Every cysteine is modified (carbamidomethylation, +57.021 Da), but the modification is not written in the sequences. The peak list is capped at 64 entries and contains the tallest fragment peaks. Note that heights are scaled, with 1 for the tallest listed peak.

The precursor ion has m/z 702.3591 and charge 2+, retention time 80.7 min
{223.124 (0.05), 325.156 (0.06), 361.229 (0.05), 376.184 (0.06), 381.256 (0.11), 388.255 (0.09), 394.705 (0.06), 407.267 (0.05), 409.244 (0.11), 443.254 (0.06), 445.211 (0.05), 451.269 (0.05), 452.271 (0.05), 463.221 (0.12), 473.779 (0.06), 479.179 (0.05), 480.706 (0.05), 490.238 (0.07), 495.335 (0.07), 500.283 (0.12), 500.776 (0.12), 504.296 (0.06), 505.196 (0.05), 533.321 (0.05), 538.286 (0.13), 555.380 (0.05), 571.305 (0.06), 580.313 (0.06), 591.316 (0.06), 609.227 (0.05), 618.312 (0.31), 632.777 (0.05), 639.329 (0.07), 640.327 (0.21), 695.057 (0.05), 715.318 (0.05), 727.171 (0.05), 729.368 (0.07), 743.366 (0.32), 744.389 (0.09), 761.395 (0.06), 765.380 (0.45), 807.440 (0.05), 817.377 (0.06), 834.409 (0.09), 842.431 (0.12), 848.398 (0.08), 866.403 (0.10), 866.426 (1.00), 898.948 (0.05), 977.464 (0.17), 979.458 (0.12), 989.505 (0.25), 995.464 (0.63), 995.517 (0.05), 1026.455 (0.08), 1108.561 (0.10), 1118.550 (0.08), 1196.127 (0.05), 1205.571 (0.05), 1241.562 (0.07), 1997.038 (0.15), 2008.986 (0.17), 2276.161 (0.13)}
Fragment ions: 388.255 = y3; 409.244 = b4; 479.179 = internal TFDD; 538.286 = b5; 618.312 = y5; 639.329 = b6; 765.380 = y6; 866.426 = y7; 977.464 = y8-H2O; 995.464 = y8; 1108.561 = y9
Peptide matches:
* [-17.0265]-QIALETFDDIQK - 0.99
Modifications: cyclisation to pyroglutamate on the N-terminus
Monoisotopic mass: 1402.6980 Da
Precursor mass error: +4.0 ppm
Measured neutral mass: 1402.704 Da

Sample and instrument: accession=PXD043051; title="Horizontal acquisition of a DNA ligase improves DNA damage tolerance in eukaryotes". The sample under study is from Adineta vaga. Sample conditions: material: whole animal soluble protein extract. Proteolysis was carried out with trypsin. For these measurements the instrument was timsTOF Pro.